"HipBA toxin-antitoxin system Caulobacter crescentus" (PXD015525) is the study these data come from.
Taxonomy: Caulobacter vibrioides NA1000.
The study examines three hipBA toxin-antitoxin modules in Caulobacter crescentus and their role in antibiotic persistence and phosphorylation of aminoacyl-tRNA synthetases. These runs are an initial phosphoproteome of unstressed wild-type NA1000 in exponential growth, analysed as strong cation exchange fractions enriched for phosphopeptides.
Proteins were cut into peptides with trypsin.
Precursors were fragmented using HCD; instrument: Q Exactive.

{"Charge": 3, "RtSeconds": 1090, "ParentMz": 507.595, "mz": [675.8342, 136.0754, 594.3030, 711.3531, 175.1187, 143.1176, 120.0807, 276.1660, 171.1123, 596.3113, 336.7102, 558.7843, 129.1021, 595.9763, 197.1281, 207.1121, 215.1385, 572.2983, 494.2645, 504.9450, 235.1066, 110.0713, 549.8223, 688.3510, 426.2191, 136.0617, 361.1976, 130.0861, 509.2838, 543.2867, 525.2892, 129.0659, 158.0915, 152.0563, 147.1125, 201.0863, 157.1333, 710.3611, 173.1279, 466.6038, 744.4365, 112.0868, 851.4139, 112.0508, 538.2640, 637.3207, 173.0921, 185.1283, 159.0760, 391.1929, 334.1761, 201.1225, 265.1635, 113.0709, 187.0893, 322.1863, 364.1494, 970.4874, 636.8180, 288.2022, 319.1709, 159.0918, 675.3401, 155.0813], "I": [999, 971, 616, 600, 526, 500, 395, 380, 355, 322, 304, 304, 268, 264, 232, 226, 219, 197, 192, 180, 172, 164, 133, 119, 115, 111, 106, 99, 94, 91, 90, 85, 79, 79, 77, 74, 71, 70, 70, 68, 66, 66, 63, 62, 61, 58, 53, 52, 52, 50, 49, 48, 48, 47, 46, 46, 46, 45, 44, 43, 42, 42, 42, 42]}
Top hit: VAYAEAEDERVLR [99%]
Modifications: none
Molecular formula: C65H105N19O23
Bond coverage: 8 of 12
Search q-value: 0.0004
Organism: Caulobacter vibrioides
Observed mass: 1519.763 Da
Matched peaks: {"imm. R-NH3": 112.09, "imm. Y": 136.08, "a2+": 143.12, "y1-NH3+": 158.09, "b2+": 171.11, "AE-CO internal": 173.09, "y1+": 175.12, "AE internal": 201.09, "AY-CO internal": 207.11, "AY internal": 235.11, "y2+": 288.20, "b3+": 334.18, "y5++": 336.71, "YAE internal": 364.15, "y8++": 494.26, "y9++": 558.78, "y10++": 594.30, "y11++": 675.83, "y12++": 711.35, "y8-NH3+": 970.49}